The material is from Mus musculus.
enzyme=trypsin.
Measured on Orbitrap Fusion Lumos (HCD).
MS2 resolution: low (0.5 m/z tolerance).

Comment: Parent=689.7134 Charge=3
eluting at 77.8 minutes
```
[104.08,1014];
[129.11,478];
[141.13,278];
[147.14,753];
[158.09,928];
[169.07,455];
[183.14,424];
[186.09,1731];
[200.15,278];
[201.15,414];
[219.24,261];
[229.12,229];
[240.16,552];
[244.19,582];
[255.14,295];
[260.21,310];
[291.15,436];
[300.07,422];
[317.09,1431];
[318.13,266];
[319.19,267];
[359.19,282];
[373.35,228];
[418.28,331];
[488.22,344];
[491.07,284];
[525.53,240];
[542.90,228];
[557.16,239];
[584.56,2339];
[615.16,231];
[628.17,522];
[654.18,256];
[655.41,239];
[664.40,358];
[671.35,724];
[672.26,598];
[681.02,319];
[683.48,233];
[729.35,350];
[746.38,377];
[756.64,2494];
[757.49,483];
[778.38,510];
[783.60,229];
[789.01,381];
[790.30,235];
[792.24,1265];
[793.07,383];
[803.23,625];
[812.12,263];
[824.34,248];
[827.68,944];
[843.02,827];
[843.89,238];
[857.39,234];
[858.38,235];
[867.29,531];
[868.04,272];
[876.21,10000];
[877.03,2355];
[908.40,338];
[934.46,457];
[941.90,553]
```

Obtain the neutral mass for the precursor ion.
With 1.00728 as the proton mass, (m/z − 1.00728) × 3 = 2066.118 Da.

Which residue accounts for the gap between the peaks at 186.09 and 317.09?
The residue mass of methionine (M) is 131.04, which matches the gap of 131.00.

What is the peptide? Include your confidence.
NAMPAAPSKDQVQLKDLLK [99%]

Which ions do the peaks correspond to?
y1 147.14
y2 260.21
y3 373.35
y4 488.22
y6 729.35
y9^2 542.90
y11^2 664.40
y13^2 756.64
y14^2 792.24
y15^2 827.68
y16^2 876.21
y16^3 584.56
b2 186.09
b3 317.09
b2-17 169.07
a2 158.09
imm M 104.08